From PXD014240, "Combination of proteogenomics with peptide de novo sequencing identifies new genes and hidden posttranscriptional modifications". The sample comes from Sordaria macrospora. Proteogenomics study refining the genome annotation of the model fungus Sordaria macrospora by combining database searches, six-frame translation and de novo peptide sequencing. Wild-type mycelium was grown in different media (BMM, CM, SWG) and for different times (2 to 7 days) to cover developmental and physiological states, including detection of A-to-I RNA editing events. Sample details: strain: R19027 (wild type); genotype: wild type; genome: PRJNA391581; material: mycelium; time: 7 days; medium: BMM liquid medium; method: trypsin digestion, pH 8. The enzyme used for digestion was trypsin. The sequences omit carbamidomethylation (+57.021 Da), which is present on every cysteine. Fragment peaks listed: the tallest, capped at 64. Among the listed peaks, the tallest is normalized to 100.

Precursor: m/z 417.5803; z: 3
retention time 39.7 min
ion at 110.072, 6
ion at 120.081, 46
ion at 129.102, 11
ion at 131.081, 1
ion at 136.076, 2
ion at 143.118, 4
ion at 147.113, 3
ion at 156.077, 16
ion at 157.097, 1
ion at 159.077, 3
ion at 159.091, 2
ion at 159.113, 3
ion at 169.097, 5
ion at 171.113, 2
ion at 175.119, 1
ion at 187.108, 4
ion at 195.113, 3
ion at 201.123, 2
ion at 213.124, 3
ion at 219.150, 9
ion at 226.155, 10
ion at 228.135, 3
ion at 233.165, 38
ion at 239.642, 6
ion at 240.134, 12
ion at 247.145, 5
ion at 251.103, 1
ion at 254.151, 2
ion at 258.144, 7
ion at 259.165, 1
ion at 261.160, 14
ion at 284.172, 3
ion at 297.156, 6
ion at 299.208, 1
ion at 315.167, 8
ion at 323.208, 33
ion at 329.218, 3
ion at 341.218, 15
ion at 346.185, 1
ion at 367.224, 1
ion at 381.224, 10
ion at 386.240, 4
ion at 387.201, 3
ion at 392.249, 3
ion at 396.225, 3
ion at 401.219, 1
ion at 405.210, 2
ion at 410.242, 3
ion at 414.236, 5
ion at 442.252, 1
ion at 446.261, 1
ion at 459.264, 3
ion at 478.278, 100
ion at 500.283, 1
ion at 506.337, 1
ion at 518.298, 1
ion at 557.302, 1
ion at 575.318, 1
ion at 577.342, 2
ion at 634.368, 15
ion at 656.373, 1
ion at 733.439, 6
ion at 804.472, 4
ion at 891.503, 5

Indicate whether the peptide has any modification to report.
No, none to report.

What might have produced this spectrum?
LFVSAVGVPPKH (very strong, 99%)

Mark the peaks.
478.28: y(4); 120.08: F immonium; 233.17: a(2); 323.21: internal PPK; 156.08: y(1); 634.37: y(6); 261.16: b(2); 240.13: internal VSA-H2O; 129.10: internal VG-CO; 381.22: y(3); 226.16: internal PK; 219.15: internal FV-CO; 315.17: internal SAVG; 258.14: internal VSA; 239.64: y(4)++; 110.07: H immonium; 733.44: y(7); 891.50: y(9); 169.10: internal VS-H2O; 247.15: internal FV; 804.47: y(8); 187.11: internal VS; 143.12: internal AV-CO; 284.17: y(2); 159.08: internal SA; 195.11: internal PP; 159.11: internal VS-CO; 228.14: internal AVG; 577.34: y(5); 171.11: internal AV; 254.15: internal GVP; 446.26: y(9)++; 500.28: b(5)-H2O; 367.22: y(7)++; 518.30: b(5); 131.08: internal SA-CO; 656.37: b(7)-H2O; 157.10: internal VG

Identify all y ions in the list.
y1, y2, y3, y4, y5, y6, y7, y8 and y9.